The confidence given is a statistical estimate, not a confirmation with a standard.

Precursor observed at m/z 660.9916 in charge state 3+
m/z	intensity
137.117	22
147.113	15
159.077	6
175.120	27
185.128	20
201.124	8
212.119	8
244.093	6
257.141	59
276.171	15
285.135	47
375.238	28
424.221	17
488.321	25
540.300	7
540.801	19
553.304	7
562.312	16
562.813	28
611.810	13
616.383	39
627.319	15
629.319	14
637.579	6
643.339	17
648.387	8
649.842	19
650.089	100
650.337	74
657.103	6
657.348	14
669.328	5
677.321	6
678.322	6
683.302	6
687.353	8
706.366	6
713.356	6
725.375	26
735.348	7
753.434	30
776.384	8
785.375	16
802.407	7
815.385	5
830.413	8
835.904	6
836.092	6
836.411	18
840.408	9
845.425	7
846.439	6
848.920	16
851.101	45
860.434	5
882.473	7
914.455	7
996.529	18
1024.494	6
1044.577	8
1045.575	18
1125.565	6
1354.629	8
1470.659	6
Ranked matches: {"HFKVDNDENEHQLSLR": "99%"}
Mass error: +4.0 ppm
Share of listed intensity explained: 33%
From protein: Nucleophosmin (NPM1, P06748)
Location: 30-45
Precursor neutral mass: 1979.953 Da
Residues the ladder does not order: H1-F2, K3-V4, N6-D7, S14-L15
Peak assignments: 175.120 [y1] | 257.141 [a2] | 285.135 [b2] | 375.238 [y3] | 488.321 [y4] | 616.383 [y5] | 627.319 [b5] | 683.302 [b11 2+] | 735.348 [y12 2+] | 753.434 [y6] | 840.408 [y14-NH3 2+] | 848.920 [y14 2+] | 882.473 [y7] | 996.529 [y8] | 1125.565 [y9] | 1354.629 [y11]

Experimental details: Species: Homo sapiens. Sample conditions: material: cultured colon cancer cells; method: Q Exactive LC-MS/MS. The fragments were produced by HCD.